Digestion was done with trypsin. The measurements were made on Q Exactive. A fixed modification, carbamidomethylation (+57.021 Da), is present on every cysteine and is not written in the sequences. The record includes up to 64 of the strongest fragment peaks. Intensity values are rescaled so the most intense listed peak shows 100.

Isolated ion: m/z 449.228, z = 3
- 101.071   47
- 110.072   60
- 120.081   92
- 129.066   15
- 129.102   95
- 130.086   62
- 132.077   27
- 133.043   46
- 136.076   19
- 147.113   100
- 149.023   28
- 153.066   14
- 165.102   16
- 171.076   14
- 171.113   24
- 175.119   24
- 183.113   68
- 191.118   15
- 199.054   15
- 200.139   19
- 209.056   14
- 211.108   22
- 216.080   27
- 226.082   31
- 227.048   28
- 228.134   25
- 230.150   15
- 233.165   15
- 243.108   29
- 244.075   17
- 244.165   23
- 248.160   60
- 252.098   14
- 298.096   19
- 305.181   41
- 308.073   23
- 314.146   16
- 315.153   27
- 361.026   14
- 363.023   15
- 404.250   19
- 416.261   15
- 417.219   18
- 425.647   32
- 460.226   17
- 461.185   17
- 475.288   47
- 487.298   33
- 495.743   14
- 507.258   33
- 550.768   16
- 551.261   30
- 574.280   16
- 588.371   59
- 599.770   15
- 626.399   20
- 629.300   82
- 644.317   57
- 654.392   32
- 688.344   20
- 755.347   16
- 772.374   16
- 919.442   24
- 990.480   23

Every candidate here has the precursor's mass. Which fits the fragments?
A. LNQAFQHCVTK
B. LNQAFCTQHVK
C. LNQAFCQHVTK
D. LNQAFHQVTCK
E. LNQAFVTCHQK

Option A, LNQAFQHCVTK. Looking at matched b and y ions, we get 10 for A, 7 for B, 8 for C, 8 for D and 7 for E.

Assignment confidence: high
Annotation: 101.071 is Q immonium | 110.072 is H immonium | 120.081 is F immonium | 129.102 is y1-H2O | 130.086 is y1-NH3 | 133.043 is C(cam) immonium | 147.113 is y1 | 200.139 is a2 | 211.108 is b2-NH3 | 228.134 is b2 | 230.150 is y2-H2O | 248.160 is y2 | 314.146 is y5-NH3^2 | 460.226 is y7^2 | 495.743 is y8^2 | 507.258 is y4 | 550.768 is y9-H2O^2 | 551.261 is y9-NH3^2 | 644.317 is y5 | 755.347 is y6-NH3 | 772.374 is y6 | 919.442 is y7 | 990.480 is y8